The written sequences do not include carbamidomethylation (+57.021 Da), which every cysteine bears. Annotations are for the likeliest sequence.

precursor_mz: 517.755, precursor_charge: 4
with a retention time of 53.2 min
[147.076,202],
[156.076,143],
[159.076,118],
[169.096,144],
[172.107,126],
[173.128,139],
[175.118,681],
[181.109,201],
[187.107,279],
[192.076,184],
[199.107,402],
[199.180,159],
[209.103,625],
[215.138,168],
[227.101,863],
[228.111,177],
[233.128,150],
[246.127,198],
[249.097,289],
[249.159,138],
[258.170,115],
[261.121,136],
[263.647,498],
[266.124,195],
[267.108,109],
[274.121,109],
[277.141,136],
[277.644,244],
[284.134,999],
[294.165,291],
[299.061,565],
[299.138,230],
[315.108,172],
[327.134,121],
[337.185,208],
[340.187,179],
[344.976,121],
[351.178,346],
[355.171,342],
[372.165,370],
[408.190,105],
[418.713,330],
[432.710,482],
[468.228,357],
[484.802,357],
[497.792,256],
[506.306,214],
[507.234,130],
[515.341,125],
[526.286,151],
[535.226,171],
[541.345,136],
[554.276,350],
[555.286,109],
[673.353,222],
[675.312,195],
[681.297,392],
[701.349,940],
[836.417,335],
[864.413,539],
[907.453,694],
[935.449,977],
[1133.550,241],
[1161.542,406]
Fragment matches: 147.076 = y1, 284.134 = y2, 355.171 = y3, 681.297 = y5, 1133.550 = y9, 294.165 = b2, 554.276 = b4, 277.644 = b4(2+), 701.349 = b5, 351.178 = b5(2+), 864.413 = b6, 432.710 = b6(2+), 935.449 = b7, 468.228 = b7(2+), 1161.542 = b9, 266.124 = y2-H2O, 267.108 = y2-NH3, 277.141 = b2-NH3, 187.107 = b3-H2O(2+), 526.286 = a4, 673.353 = a5, 836.417 = a6, 907.453 = a7, 169.096 = int AP, 181.109 = int AH-CO, 199.107 = int PE-CO, 209.103 = int AH, 227.101 = int PE, 233.128 = int PY-CO, 261.121 = int PY, 299.138 = int YY-CO, 327.134 = int YY, 340.187 = int PEL, 372.165 = int YAH, 408.190 = int PYF, 535.226 = int YYAH
Peptide matches:
1) RHPYFYAPELLYYAHQ - confident
PTMs: none; Calculated monoisotopic mass: 2067.0003 Da; Explained intensity: 68%; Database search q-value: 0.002; Protein: Albumin (ALB, A0A6I9IHM8); Residues: 168-183; Protein's organism: Vicugna pacos; Observed mass: 2066.991 Da; Cleavage: one end was not made by the enzyme

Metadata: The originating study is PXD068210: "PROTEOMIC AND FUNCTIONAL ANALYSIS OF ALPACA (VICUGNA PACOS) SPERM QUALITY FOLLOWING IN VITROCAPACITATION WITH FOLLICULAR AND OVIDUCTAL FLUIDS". The sample comes from Vicugna pacos. Sample details: material: follicular fluid; time: preovulatory (7-9 mm follicles). The protease here was trypsin. Acquisition: HCD on Q Exactive.